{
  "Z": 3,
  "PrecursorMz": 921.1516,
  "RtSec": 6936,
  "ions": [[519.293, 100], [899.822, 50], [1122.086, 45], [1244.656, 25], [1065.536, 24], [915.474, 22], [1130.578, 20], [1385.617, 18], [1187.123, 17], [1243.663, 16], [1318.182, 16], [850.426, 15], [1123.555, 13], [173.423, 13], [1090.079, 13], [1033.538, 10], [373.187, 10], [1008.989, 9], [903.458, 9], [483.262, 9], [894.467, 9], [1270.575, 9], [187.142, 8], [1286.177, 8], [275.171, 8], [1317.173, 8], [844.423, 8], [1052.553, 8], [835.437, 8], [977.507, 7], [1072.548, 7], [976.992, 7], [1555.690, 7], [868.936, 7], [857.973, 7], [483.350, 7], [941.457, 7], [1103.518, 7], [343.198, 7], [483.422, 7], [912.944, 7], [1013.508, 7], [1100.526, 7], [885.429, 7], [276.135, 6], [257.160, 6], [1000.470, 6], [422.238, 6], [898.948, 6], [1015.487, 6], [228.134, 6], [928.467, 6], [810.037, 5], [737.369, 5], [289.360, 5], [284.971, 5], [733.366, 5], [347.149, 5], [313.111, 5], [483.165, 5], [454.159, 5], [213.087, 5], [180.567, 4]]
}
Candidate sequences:
* KM[+15.9949]ILSETVEQREEALNELIPFQK | 0.90
PTMs: oxidation on M2 | Chemical formula: C121H201N31O40S | Monoisotopic mass: 2760.4368 Da | Error: -1.4 ppm | Matched intensity: 50% | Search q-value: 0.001 | Measured neutral mass: 2760.433 Da | Stretches of unproven order: S5-E9, Q10-E17, Q22-K23
Ions assigned: 519.293 [y4+] | 899.822 [p-CH4SO+++] | 1122.086 [b19++] | 1065.536 [b18++] | 915.474 [p-NH3+++] | 1130.578 [y19++] | 1187.123 [y20++] | 1243.663 [y21++] | 373.187 [int PFQ] | 1008.989 [b17++] | 275.171 [y2+] | 1317.173 [y22++] | 857.973 [y14++] | 276.135 [b2+] | 257.160 [y2-H2O+] | 1000.470 [b17-NH3++] | 422.238 [y3+] | 228.134 [int LN]

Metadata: Protein cleavage by trypsin. Instrument: Orbitrap Fusion.